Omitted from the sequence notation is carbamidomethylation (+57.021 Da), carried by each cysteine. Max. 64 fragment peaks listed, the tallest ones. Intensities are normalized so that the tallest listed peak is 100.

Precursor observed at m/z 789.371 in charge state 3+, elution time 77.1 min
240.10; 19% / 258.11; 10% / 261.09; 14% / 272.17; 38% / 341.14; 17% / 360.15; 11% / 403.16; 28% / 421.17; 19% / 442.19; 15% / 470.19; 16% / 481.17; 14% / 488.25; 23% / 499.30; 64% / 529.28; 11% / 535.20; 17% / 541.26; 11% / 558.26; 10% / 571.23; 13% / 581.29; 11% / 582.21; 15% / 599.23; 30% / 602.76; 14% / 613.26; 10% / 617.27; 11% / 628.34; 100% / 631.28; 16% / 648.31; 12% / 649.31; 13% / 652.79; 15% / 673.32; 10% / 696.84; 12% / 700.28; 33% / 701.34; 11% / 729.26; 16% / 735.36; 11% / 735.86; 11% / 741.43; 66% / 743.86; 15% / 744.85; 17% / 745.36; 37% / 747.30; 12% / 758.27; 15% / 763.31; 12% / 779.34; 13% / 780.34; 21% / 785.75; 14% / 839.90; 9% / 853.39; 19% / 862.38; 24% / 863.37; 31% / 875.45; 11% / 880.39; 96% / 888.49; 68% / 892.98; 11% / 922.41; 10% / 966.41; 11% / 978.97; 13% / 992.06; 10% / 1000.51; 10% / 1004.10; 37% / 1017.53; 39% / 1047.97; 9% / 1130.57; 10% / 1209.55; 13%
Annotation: y2 +PR = 272.17; y4 +NL = 499.30; y5 +E = 628.34; y6 +L = 741.43; y7 +F = 888.49; y8 +E = 1017.53; y12^2 = 743.86; b2 +EQ = 258.11; b3 +Y = 421.17; b6 +LNM = 779.34; b7 +T = 880.39; y8-NH3 = 1000.51; y12-NH3^2 = 735.36; b2-H2O = 240.10; b3-H2O = 403.16; b5-NH3 = 631.28; b7-H2O = 862.38; b7-NH3 = 863.37; int. PNE = 341.14; int. PNEE = 470.19; int. EEEF = 535.20; int. PNEEE = 599.23; y12-NH3^2 isotope = 735.86
Proposed peptide: EQYLNMTPNEEEFLENLPR
Confidence: 0.99
Calculated mass: 2365.0896 Da | Bonds covered: 10 of 18 | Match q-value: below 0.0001 | Measured neutral mass: 2365.091 Da

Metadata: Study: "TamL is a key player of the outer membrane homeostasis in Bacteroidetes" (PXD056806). The analysed material came from Flavobacterium johnsoniae. Conditions of this sample: medium: CYE medium. The digest was prepared with trypsin. Acquisition was done on timsTOF Pro.